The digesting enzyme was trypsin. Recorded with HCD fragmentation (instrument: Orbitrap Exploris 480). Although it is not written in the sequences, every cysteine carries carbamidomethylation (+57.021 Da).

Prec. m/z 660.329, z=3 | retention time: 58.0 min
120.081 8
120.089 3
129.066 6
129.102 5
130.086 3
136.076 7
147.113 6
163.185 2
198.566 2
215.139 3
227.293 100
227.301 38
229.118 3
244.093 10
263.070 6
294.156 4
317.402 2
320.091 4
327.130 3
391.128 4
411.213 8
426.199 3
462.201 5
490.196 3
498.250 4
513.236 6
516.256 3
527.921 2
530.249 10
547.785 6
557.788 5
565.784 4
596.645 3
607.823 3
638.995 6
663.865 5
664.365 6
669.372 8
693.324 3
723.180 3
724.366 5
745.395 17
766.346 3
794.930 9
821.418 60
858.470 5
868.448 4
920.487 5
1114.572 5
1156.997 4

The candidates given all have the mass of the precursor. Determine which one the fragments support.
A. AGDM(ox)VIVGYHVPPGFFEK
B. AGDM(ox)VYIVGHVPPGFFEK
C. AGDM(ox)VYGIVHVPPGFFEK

Chosen: B (AGDM(ox)VYIVGHVPPGFFEK). Matched fragment ions of the b and y series: 13 for A, 17 for B and 14 for C.

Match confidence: 99%
Labelled peaks: 147.113 (y1), 724.366 (y6), 821.418 (y7), 411.213 (y7^2+), 920.487 (y8), 1114.572 (y10), 557.788 (y10^2+), 663.865 (y12^2+), 745.395 (y13^2+), 794.930 (y14^2+), 868.448 (y15^2+), 129.066 (b2), 244.093 (b3), 391.128 (b4), 490.196 (b5), 766.346 (b7), 530.249 (b10^2+), 129.102 (y1-H2O), 130.086 (y1-NH3), 327.130 (b4-CH4SO), 426.199 (b5-CH4SO), 462.201 (a5), 638.995 (parent-CH4SO^3+), 263.070 (int DM(ox)), 294.156 (int VGH), 320.091 (int GDM(ox)), 120.081 (Imm-F), 136.076 (Imm-Y), 664.365 (y12^2+ isotope)